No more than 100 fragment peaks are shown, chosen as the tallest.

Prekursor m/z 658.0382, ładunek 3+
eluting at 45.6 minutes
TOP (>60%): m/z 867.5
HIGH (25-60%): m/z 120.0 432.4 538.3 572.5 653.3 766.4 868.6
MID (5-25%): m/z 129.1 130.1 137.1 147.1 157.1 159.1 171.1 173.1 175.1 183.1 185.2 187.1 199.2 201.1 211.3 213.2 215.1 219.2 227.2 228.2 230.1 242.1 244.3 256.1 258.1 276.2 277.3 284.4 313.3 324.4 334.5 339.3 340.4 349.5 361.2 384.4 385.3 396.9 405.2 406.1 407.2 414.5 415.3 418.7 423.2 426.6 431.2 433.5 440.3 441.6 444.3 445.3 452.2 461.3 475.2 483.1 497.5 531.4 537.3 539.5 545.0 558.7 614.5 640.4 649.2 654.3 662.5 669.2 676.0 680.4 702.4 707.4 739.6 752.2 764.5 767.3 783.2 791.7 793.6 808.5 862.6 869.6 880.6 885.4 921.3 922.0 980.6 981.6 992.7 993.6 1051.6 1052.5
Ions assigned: y2 at 276.2 | y3 at 423.2 | y4 at 538.3 | y5 at 653.3 | y6 at 766.4 | y7 at 867.5 | y8 at 980.6 | y9 at 1051.6 | b2 at 211.3 | b6 at 680.4 | b7 at 793.6 | b8^2 at 461.3 | b9 at 992.7 | b6-H2O at 662.5 | y5 13C at 654.3 | y6 13C at 767.3 | y7 13C at 868.6 | b9 13C at 993.6
Shortlist: {"LPIKVELQALTIDDFEK": "99%"}
Modifications: none; Elemental formula: C91H150N20O28; Calculated mass: 1971.0928 Da; Matched intensity: 31%; Cleavages seen: 11 of 16; Protein: ATP-dependent protease ATPase subunit HslU (hslU, P57116)

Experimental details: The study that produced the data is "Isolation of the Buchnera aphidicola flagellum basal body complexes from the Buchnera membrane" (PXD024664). This one is from Buchnera aphidicola str. APS (Acyrthosiphon pisum). For digestion, trypsin was used. Tandem mass spectra were obtained on Orbitrap Fusion. The fragment scans are low resolution (about ±0.5 m/z).